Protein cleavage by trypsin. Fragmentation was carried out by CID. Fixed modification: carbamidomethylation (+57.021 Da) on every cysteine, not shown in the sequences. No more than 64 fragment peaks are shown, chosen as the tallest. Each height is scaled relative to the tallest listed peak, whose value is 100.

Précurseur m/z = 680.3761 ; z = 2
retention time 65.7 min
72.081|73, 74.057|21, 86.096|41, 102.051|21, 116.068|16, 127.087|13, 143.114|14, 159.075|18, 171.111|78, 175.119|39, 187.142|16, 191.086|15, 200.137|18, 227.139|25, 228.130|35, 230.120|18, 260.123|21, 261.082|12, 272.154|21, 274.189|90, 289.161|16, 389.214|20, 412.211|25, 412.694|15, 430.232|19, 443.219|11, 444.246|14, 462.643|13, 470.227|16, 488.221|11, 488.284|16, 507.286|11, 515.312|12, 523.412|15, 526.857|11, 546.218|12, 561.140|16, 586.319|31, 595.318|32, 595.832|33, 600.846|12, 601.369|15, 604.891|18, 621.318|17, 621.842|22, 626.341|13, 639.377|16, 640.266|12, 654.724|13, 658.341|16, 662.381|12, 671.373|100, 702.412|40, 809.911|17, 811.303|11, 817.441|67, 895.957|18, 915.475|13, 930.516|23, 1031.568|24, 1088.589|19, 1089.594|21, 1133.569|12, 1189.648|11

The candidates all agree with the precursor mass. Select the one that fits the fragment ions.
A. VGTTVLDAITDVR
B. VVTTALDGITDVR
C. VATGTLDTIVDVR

VATGTLDTIVDVR, labeled C.

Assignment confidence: 99%
Peak labels:
y1+	175.119
y2+	274.189
y3+	389.214
y4+	488.284
y5+	601.369
y6+	702.412
y7+	817.441
y8+	930.516
y9+	1031.568
y10+	1088.589
y11+	1189.648
y11++	595.318
b2+	171.111
b5+	430.232
b7+	658.341
y9-H2O++	507.286
y11-H2O++	586.319
y12-H2O++	621.842
p-H2O++	671.373
internal-TG	159.075
internal-TGT	260.123
imm V	72.081
imm L/I	86.096
y10+ M+1	1089.594